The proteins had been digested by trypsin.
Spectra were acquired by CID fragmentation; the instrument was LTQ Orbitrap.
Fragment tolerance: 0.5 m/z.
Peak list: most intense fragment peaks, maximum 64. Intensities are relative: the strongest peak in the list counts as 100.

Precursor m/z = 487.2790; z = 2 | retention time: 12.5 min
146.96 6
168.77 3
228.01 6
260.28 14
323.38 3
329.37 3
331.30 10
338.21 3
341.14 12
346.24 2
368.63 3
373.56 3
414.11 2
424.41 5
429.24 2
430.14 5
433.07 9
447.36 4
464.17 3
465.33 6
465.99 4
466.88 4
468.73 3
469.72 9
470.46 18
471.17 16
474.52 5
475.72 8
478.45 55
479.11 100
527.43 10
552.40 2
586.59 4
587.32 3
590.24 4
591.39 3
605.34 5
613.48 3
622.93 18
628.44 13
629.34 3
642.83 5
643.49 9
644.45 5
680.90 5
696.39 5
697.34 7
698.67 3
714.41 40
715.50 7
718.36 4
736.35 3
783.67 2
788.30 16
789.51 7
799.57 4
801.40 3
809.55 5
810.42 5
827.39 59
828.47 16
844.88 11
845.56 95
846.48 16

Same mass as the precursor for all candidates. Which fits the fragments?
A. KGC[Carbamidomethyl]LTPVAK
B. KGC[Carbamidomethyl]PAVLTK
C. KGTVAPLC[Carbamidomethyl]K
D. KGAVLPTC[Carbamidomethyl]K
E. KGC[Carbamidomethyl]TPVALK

KGC[Carbamidomethyl]TPVALK, option E. b and y ions with a match: 8 for A, 8 for B, 5 for C, 6 for D and 14 for E.

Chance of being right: 99%
Ion assignments:
y2 260.28
y3 331.30
b3 346.24
b4-H2O 429.24
b4-NH3 430.14
b4 447.36
parent-H2O^2+ 478.45
y5 527.43
y6 628.44
y6 13C 629.34
b6 643.49
b6 13C 644.45
b7-H2O 696.39
b7-NH3 697.34
b7 714.41
b7 13C 715.50
b8-H2O 809.55
b8-NH3 810.42
b8 827.39
y8 845.56
y8 13C 846.48